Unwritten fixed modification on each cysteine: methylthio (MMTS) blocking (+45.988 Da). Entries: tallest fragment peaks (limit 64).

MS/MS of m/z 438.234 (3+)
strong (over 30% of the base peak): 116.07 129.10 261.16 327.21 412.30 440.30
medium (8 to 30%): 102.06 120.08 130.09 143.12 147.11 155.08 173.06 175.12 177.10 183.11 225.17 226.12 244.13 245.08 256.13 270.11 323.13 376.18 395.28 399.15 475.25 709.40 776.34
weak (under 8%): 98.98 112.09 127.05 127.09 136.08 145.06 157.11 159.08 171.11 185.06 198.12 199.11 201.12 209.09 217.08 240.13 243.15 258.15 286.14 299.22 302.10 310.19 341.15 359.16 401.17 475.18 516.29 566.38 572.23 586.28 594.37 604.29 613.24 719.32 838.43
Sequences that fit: {"RLGLPGDEVDNK": "near certain, 99%"}
Modified residues: none | Theoretical neutral mass: 1311.6783 Da | Explained intensity: 63% | Cleavages seen: 9 of 11 | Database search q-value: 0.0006 | From protein: DNA-dependent protein kinase catalytic subunit (PRKDC, P78527) | Residues: 2704-2715 | Precursor neutral mass: 1311.680 Da | Order not fixed by the main ion series: R1-G3
Peak identities:
a(4)	412.30
b(4)	440.30
b(3)	327.21
y(1)-H2O	129.10
y(2)	261.16
internal-PGD	270.11
y(3)	376.18
y(1)	147.11
b(7)	709.40
imm E	102.06
y(2)-NH3	244.13
y(7)	776.34
y(4)	475.25
internal-PGDE	399.15
y(1)-NH3	130.09
imm R-NH3	112.09
internal-GDE	302.10
b(6)	594.37
a(3)	299.22
b(2)-NH3 2+	127.09
a(6)	566.38
b(3)-NH3	310.19
y(5)	604.29
y(6)	719.32
internal-PGDEVD	613.24
y(5)-H2O	586.28
y(3)-NH3	359.16
internal-GDEV	401.17
y(2)-H2O	243.15

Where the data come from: The sample is from Homo sapiens. Recorded for this sample: material: nuclear extract of leukemia cells; treatment: IgG control pull-down; extract: BRD4 immunopurification, on-bead digest. The enzyme used for digestion was trypsin. Note that the data were acquired on Q Exactive with HCD fragmentation.